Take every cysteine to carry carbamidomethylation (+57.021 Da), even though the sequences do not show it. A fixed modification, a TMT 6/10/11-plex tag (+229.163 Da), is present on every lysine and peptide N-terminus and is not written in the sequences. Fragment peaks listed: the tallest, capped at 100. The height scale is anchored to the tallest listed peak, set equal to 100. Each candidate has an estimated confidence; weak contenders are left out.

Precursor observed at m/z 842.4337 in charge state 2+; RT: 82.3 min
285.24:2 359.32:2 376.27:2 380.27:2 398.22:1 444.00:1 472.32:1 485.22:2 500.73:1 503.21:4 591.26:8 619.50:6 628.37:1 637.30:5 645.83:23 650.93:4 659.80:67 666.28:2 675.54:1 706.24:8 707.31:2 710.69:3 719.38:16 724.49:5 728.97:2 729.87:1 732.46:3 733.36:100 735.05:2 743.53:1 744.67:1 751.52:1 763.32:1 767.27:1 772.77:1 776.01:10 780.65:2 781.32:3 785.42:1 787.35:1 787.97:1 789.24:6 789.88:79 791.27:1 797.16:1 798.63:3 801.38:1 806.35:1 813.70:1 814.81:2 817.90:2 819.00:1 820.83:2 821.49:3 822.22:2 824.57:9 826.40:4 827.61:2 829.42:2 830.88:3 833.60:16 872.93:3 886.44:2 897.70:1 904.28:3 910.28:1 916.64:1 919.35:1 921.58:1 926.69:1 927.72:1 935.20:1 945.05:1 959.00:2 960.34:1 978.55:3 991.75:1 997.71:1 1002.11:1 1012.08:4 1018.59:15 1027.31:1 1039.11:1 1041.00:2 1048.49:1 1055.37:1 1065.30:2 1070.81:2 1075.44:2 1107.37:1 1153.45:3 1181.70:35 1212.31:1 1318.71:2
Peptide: ELFSPTNYHFLS, very high
Precursor error: +1.3 ppm; Bonds covered: 7 of 11; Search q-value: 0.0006; Specificity: one end was not made by the enzyme
Marked peaks: 733.36: b10(2+), 789.88: b11(2+), 659.80: b9(2+), 1181.70: b8, 833.60: p-H2O(2+), 1018.59: b7, 706.24: b4, 591.26: a3, 619.50: b3, 503.21: y4, 978.55: y8, 1318.71: b9, 886.44: b6-H2O, 707.31: b4 M+1

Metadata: The sample was obtained from Mus musculus. Sample details: material: liver; strain: Collaborative Cross inbred strains (mixed); mixed: 10 Collaborative Cross mice of both sexes plus pooled reference channel. The protein sample was treated with trypsin for digestion. Acquired on Orbitrap Fusion Lumos with CID. Fragment tolerance: 0.5 m/z.